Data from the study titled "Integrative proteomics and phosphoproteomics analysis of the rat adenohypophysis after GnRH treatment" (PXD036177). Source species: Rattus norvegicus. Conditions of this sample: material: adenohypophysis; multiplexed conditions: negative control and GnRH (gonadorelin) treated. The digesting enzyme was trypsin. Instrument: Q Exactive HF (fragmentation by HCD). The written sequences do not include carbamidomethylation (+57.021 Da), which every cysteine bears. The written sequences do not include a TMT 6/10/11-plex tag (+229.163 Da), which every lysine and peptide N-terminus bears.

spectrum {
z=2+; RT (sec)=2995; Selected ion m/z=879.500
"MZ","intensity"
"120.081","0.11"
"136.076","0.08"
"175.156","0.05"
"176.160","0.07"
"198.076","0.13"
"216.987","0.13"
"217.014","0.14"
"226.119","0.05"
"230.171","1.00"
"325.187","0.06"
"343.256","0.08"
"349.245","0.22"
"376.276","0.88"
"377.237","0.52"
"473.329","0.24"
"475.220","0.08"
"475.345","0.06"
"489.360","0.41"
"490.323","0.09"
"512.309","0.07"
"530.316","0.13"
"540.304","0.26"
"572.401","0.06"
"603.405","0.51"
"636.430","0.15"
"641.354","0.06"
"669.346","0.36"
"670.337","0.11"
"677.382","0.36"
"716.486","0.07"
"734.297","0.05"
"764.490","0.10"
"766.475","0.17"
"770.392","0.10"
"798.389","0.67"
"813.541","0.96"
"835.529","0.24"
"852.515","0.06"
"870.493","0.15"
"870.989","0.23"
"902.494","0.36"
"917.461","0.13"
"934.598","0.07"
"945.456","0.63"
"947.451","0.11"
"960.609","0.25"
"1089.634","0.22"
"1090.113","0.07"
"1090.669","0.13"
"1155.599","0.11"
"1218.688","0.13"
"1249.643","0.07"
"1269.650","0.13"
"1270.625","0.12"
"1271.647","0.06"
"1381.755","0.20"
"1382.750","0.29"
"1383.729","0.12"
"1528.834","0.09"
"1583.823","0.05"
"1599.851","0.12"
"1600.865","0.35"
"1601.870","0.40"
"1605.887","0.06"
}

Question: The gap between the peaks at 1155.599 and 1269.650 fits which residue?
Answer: Taking the difference yields 114.051, in agreement with asparagine (N), residue mass 114.043.

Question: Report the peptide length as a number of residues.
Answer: 10 amino acid residues.

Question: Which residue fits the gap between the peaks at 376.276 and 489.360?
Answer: Taking the difference yields 113.084, in agreement with leucine or isoleucine (L/I), residue mass 113.084.

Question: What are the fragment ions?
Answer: 230.171 -> intact tag, 813.541 -> y5, 376.276 -> y1, 798.389 -> b4, 945.456 -> b5, 377.237 -> b1, 603.405 -> y3, 489.360 -> y2, 669.346 -> b3, 1382.750 -> y9 isotope, 540.304 -> b2, 960.609 -> y6, 870.989 -> prec-NH3++, 349.245 -> a1, 1381.755 -> y9, 870.493 -> prec-H2O++, 917.461 -> a5, 1218.688 -> y8, 1269.650 -> b8, 1155.599 -> b7, 120.081 -> imm(F), 770.392 -> a4, 136.076 -> imm(Y), 716.486 -> y4, 512.309 -> a2, 641.354 -> a3, 325.187 -> int(PIN)

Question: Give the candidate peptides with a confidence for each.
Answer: FYEEFPINLK
How sure: near certain

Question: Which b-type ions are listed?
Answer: b1, b2, b3, b4, b5, b7 and b8.

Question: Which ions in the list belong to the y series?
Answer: y1, y2, y3, y4, y5, y6, y8 and y9.